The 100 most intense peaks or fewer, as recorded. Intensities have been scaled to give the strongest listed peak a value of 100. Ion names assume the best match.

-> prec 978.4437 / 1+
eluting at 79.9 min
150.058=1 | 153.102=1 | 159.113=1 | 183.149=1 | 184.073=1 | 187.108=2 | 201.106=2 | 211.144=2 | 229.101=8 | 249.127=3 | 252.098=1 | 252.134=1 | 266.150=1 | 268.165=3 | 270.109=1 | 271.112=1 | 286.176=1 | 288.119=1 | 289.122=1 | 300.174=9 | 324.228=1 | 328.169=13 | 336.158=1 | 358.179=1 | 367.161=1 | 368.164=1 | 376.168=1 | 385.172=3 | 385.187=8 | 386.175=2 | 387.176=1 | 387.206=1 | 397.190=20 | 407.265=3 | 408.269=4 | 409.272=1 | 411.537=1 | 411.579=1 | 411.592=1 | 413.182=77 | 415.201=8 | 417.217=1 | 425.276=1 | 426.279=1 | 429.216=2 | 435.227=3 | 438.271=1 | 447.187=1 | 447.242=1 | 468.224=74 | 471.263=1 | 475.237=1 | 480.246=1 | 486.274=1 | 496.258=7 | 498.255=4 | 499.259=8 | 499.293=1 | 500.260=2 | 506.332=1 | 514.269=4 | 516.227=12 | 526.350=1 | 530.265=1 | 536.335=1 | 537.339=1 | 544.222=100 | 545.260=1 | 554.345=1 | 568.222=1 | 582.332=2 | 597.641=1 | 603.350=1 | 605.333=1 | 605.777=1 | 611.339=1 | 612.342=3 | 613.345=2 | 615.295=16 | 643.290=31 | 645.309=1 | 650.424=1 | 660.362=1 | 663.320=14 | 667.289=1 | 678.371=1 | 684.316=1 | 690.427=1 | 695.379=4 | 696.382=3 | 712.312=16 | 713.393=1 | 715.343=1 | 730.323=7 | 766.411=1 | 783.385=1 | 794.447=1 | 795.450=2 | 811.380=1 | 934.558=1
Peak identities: 150.058 is y1 +M, 249.127 is y2 +V, 336.158 is y3 +S, 435.227 is y4 +V, 663.320 is y6 +PM, 413.182 is b4, 544.222 is b5 +M, 643.290 is b6 +V, 730.323 is b7 +S, 417.217 is y4-H2O, 645.309 is y6-H2O, 712.312 is b7-H2O, 811.380 is b8-H2O, 385.187 is a4, 516.227 is a5, 615.295 is a6, 159.113 is internal VS-CO, 187.108 is internal VS, 201.106 is internal PM-CO, 229.101 is internal PM, 268.165 is internal VSV-H2O, 286.176 is internal VSV, 328.169 is internal PMV, 376.168 is internal FPM, 415.201 is internal PMVS, 475.237 is internal FPMV, 514.269 is internal PMVSV
Hits:
* (pyro)-QGFPMVSVM 99%
Chemical formula: C44H67N9O12S2; Precursor error: +1.4 ppm; Matched intensity: 63%; Bonds covered: 6 of 8; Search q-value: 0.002; Organism: Homo sapiens; Measured neutral mass: 977.436 Da; Order not shown by the fragments: Q1-F3

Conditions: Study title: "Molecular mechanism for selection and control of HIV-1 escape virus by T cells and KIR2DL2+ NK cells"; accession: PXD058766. Species listed for the study: Homo sapiens and Human immunodeficiency virus 1. HLA class I-peptide complexes immunoprecipitated with W6/32 from infected cells, acid-eluted, RP-HPLC pre-fractionated into odd/even pools; nanoLC C18 60 min gradient, Q Exactive HF-X DDA, HCD. The sample: strain: CD4.221-C*12:02; material: B lymphoblastoid cells; treatment: HIV-1 NL4-3 PolV472A infection; genotype: virus Pol V472A mutant; time: 3 days post infection; extract: HLA class I peptides (W6/32 immunoprecipitation); fraction: even fraction pool. No protease was added before measurement.